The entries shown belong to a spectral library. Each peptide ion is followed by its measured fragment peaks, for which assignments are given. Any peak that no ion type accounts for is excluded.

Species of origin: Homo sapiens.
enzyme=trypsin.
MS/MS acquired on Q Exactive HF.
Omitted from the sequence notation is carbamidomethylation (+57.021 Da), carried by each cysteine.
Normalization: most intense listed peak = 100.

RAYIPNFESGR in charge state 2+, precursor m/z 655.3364
112.09: 6% "immonium R-NH3"
120.08: 10% "immonium F"
136.08: 6% "immonium Y"
157.11: 17% "y_1-H2O"
158.09: 12% "y_1-NH3"
175.12: 35% "y_1"
211.12: 5% "b_2-NH3"
212.10: 7% "int. PN"
302.15: 8% "y_3-NH3"
319.17: 36% "y_3"
374.18: 8% "b_3-NH3"
476.30: 11% "a_4"
504.29: 33% "b_4"
646.33: 7% "precursor-H2O 2+"
646.82: 100% "precursor-NH3 2+"
715.39: 8% "b_6"
789.36: 7% "y_7-NH3"
806.38: 39% "y_7"
963.51: 19% "a_8"
991.50: 20% "b_8"
1082.51: 10% "y_9"
1153.56: 24% "y_10"
Match probability: 99%